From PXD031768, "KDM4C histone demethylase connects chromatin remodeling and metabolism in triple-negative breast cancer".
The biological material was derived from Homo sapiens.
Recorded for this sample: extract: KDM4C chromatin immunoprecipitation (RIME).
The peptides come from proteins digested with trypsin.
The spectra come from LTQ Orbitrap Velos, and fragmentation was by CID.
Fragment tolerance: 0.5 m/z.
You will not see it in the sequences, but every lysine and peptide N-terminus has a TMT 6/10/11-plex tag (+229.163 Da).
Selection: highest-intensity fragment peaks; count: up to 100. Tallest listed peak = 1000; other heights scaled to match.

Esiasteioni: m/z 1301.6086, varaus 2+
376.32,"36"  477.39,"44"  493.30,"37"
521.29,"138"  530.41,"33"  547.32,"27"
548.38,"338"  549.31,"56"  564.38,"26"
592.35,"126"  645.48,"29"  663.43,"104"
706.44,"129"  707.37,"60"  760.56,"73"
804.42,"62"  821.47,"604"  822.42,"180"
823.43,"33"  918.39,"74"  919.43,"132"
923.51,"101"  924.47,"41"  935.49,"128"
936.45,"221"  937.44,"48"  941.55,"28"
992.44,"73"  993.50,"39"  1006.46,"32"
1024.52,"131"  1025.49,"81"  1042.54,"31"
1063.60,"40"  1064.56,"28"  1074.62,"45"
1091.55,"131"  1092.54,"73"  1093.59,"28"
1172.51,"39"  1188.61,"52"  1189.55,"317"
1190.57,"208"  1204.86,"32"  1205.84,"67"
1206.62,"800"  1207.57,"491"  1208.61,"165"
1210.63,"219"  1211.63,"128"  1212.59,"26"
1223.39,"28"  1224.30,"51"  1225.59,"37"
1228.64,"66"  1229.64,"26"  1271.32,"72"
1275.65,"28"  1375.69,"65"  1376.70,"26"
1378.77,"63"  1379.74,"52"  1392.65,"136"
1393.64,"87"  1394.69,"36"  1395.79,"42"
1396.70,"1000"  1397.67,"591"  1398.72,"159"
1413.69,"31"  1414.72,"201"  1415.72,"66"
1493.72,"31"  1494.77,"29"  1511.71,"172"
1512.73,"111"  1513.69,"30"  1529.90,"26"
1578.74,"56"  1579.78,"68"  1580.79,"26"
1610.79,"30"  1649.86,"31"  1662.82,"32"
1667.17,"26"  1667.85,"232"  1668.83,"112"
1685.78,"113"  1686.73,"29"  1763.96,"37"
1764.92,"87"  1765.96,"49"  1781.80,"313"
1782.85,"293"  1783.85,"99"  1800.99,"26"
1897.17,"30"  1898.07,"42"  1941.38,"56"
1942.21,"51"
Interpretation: unassigned
Neutral mass: 2601.203 Da